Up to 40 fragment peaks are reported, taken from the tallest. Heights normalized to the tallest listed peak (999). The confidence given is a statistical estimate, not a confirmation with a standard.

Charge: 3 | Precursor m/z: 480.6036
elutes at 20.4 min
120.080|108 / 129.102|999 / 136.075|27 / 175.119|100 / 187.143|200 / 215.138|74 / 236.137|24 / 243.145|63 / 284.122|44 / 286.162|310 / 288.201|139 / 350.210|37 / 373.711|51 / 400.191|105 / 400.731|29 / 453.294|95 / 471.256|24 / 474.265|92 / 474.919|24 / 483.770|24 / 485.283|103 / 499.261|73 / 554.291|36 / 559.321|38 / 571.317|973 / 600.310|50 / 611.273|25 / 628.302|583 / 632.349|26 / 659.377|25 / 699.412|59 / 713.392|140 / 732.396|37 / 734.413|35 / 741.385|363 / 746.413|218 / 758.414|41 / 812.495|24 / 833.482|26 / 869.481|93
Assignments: 571.317 = y(5), 628.302 = b(5), 741.385 = b(6), 286.162 = y(5)++, 713.392 = a(6), 288.201 = y(2), 400.191 = b(3), 175.119 = y(1), 869.481 = b(7), 474.265 = y(4), 499.261 = b(4), 699.412 = y(6), 600.310 = a(5), 284.122 = int(PGE), 350.210 = y(6)++, 554.291 = y(5)-NH3, 611.273 = b(5)-NH3, 483.770 = b(8)++, 812.495 = y(7)
Putative IDs:
1. RQDVEIKPGELR 99%
PTMs: none
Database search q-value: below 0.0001
Protein: Intron-binding protein aquarius (emb-4, Q9U1Q7)
Measured neutral mass: 1438.789 Da
Stretches of unproven order: R1-D3, G9-E10

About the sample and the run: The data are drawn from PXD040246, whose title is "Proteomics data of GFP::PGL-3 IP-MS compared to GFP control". The sample derives from Caenorhabditis elegans. Sample conditions: material: embryos; treatment: heat stress (26 °C); extract: GFP-Trap immunoprecipitation. Digestion enzyme: trypsin. Tandem mass spectra were obtained on Orbitrap Exploris 480 by means of HCD fragmentation.